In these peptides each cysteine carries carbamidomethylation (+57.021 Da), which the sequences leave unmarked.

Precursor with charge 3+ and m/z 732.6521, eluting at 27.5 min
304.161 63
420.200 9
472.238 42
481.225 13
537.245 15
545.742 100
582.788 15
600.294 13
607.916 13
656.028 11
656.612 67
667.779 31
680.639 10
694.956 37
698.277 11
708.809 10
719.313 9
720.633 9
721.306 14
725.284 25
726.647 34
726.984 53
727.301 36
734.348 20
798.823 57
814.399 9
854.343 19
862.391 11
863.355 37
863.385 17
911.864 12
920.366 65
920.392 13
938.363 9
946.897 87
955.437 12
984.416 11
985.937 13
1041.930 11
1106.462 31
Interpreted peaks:
y_2 304.161
y_8^2 481.225
y_9^2 545.742
y_11^2 667.779
y_12^2 725.284
y_13^2 798.823
y_15^2 920.366
y_16^2 984.416
y_16^3 656.612
y_17^2 1041.930
y_17^3 694.956
b_4 472.238
b_5 600.294
b_7 862.391
b_9 1106.462
b_16^2 946.897
y_14-NH3^2 854.343
y_15-NH3^2 911.864
b_16-NH3^2 938.363
parent-H2O^3 726.647
parent-NH3^3 726.984
Peptide: LDKDQFDEDERAEADDER (0.99)
Modified residues: none; Error: +4.3 ppm; Explained intensity: 74%; Backbone bonds with an ion: 10 of 17; Residues the ladder does not order: E8-D9, R11-D16, E17-R18

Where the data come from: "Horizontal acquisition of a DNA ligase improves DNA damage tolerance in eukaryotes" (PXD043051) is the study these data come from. The origin of the sample is Adineta vaga. Sample details: material: whole animal soluble protein extract. Proteins were digested with trypsin. Instrument | timsTOF Pro.